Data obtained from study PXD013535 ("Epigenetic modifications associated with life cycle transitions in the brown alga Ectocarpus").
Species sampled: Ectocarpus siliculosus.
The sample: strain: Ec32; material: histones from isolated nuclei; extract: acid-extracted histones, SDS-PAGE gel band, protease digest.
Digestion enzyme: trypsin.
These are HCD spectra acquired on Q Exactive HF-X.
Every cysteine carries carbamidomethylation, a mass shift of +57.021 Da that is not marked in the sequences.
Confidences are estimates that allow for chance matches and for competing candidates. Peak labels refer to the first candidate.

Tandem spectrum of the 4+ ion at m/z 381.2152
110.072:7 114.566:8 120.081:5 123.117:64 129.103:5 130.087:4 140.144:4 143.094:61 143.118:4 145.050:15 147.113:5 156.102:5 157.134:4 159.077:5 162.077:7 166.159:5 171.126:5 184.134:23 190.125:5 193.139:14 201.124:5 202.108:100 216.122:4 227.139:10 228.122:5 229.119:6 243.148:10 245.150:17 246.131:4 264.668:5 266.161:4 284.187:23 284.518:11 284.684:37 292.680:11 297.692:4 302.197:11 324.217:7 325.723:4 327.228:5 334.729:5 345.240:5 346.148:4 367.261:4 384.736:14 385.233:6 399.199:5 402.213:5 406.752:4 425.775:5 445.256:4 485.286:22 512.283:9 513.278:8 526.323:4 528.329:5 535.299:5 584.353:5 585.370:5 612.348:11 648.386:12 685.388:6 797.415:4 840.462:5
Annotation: [(147.11, "y1"), (399.20, "y3"), (512.28, "y4"), (797.42, "y7"), (513.28, "b5"), (612.35, "b6"), (840.46, "b8"), (129.10, "y1-H2O"), (130.09, "y1-NH3"), (266.16, "y2-H2O"), (157.13, "a2"), (485.29, "a5"), (584.35, "a6"), (110.07, "imm H")]
Plausible peptides:
1. AIRDGVIDAVIDHK, 0.90
Modified residues: none
Mass error: +0.4 ppm
Intensity explained: 14%
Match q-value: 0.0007
Organism: Ectocarpus siliculosus
Neutral mass: 1520.832 Da